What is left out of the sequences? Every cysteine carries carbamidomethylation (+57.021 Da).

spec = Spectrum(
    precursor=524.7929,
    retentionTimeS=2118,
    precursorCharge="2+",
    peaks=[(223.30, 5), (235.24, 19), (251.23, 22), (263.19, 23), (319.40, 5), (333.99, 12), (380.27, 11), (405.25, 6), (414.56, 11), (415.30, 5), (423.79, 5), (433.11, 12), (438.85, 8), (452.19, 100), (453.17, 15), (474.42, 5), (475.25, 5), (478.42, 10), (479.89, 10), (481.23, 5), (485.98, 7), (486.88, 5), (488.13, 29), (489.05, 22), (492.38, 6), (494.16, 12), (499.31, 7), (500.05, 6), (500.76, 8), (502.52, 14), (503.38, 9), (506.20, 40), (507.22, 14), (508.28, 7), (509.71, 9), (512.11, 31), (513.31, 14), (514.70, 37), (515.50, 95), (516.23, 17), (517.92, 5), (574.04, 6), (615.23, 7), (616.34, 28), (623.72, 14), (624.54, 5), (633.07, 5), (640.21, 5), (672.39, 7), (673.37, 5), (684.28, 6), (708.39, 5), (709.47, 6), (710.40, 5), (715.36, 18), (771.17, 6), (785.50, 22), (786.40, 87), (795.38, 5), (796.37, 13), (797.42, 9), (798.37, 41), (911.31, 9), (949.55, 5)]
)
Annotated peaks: {"y5+": 616.34, "y6+ +V": 715.36, "y7+ +A": 786.40, "y8+ +Y": 949.55, "y8++": 475.25, "b2+ +VY": 263.19, "b3+ +A": 333.99, "b4+ +V": 433.11, "b4-H2O+": 415.30, "a4+": 405.25, "a2+ or y2-NH3+": 235.24, "prec-H2O++": 515.50}
Putative IDs:
1. VYAVYNSVK[Label:13C(6)] | 99%
PTMs: a heavy SILAC label on K9
Share of listed intensity explained: 31%
Backbone bonds with an ion: 4 of 8
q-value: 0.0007
Protein match: Fibronectin type III domain-containing protein 3B (Fndc3b, Q6NWW9)
Location: 358-366
Order not fixed by the main ion series: Y5-K9

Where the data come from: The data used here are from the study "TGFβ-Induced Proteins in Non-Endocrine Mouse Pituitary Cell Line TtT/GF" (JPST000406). The sample originates from Mus musculus. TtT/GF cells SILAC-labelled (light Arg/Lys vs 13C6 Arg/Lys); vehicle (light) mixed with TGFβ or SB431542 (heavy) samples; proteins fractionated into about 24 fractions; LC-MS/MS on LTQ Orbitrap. The peptides come from proteins digested with trypsin. Measurements were performed with LTQ Orbitrap as the instrument. Fragment m/z values are accurate only to about 0.5.